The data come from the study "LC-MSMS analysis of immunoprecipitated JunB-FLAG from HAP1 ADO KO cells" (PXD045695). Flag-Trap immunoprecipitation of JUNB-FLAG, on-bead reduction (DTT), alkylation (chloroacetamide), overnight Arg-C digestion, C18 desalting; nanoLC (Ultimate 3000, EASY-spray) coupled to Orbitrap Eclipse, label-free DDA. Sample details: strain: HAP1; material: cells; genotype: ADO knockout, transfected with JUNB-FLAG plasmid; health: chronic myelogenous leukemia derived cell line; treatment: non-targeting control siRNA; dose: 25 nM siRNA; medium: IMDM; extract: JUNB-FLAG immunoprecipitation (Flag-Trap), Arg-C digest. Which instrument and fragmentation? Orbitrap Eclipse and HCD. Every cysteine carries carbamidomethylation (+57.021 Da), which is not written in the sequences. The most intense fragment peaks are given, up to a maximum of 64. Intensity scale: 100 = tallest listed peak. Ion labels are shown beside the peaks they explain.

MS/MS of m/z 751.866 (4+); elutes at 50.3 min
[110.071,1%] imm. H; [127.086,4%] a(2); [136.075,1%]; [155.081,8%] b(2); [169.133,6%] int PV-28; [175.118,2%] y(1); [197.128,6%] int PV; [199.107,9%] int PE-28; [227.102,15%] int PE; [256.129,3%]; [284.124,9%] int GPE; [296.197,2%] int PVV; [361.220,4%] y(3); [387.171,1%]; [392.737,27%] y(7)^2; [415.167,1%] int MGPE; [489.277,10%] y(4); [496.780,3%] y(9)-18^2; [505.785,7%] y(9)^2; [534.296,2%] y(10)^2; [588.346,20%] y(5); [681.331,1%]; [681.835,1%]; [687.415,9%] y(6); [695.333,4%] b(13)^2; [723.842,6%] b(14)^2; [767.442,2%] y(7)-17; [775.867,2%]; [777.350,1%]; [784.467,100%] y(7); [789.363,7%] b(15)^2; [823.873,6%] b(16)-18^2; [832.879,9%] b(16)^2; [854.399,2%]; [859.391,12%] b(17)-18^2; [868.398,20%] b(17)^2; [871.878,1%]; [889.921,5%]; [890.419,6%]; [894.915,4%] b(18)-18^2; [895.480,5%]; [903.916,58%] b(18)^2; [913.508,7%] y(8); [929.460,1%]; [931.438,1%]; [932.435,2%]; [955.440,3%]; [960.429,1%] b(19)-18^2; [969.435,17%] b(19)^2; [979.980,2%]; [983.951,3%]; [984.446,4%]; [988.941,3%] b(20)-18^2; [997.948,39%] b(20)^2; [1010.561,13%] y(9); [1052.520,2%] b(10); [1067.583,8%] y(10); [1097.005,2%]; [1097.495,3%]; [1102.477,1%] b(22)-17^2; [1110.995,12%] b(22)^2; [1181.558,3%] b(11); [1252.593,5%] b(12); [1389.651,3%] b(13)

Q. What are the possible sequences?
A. GPVPRMDGLEEAHGMSAAMGPEPVVQSVR
Probability: 0.99